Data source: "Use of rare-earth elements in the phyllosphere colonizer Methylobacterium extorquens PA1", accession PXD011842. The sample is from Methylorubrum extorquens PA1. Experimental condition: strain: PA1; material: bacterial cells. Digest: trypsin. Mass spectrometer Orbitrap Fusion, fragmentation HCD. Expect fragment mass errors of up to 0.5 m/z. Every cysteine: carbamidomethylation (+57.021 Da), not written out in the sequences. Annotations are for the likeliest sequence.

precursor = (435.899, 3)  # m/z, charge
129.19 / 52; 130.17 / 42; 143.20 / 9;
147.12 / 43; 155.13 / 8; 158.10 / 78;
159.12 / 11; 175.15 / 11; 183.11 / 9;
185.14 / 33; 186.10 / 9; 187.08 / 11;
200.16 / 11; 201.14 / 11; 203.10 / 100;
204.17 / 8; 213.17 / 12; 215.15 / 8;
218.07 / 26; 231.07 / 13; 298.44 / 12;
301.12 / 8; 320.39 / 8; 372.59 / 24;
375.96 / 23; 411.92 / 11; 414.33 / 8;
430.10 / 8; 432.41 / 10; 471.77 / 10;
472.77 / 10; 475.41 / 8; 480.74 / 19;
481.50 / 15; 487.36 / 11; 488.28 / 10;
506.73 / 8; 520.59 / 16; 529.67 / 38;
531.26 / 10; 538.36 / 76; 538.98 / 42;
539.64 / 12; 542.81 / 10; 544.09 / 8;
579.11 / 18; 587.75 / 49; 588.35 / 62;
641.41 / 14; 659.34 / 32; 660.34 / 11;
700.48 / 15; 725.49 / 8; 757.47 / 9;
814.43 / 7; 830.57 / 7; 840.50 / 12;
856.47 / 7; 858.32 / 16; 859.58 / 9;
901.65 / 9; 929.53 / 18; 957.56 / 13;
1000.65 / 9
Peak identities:
mz,ion
147.12,y1
203.10,a2
218.07,y2
231.07,b2
301.12,y3-H2O
372.59,y7²⁺
480.74,y9²⁺
538.36,y10²⁺
544.09,b5-H2O
587.75,y11²⁺
588.35,y6
814.43,b7-NH3
859.58,y8
Assignment: MVDTDRIVGTAK, almost certain
PTMs: none | Monoisotopic mass: 1304.6758 Da | Backbone bonds with an ion: 8 of 11 | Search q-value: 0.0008 | From protein: CsbD-like domain-containing protein (BK022_13120, A0A1S1P3S1) | Protein positions: 1-12 | Organism: Methylorubrum extorquens | Neutral mass: 1304.675 Da